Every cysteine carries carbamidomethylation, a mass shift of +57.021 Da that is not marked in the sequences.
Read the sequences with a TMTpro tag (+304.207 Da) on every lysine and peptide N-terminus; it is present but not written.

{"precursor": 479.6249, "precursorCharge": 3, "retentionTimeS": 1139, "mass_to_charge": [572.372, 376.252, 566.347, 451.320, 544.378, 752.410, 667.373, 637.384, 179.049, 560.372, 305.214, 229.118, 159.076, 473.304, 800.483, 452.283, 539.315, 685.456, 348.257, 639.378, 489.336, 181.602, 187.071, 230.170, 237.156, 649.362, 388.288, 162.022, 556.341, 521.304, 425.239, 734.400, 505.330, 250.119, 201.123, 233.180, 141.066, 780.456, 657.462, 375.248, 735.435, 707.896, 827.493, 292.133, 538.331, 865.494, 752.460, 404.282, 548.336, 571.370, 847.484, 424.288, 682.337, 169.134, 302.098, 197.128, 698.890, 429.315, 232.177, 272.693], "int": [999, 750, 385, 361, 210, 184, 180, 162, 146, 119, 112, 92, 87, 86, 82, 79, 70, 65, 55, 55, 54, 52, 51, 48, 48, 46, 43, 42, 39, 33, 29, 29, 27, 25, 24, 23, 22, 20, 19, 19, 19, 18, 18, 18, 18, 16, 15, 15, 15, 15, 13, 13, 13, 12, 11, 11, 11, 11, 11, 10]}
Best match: APVIDADK
Est. probability: 99%
Mods: only the fixed ones | Elemental formula: C52[13C]14H111N11[15N]4O19 | Share of listed intensity explained: 74% | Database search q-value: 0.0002 | From protein: Cytoplasmic dynein 1 heavy chain 1 (Dync1h1, Q9JHU4) | Protein positions: 120-127 | Protein's organism: Mus musculus | Precursor neutral mass: 1435.853 Da
Fragment annotation: 451.320 -> y1, 566.347 -> y2, 637.384 -> y3, 752.410 -> y4, 865.494 -> y5, 376.252 -> b1, 473.304 -> b2, 572.372 -> b3, 685.456 -> b4, 800.483 -> b5, 548.336 -> y2-H2O, 734.400 -> y4-H2O, 847.484 -> y5-H2O, 348.257 -> a1, 544.378 -> a3, 657.462 -> a4, 159.076 -> internal DA-CO, 169.134 -> internal PV-CO, 187.071 -> internal DA, 197.128 -> internal PV, 201.123 -> internal ID-CO, 229.118 -> internal ID, 302.098 -> internal DAD, 425.239 -> internal PVID, 305.214 -> intact tag

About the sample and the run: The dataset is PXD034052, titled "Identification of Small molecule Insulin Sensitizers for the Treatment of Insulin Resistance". Sample from Mus musculus. Recorded for this sample: multiplex: pooled TMTpro-16plex channels of mixed experimental conditions. The protein sample was treated with trypsin for digestion. For these measurements the instrument was Orbitrap Eclipse and fragmentation was done by HCD.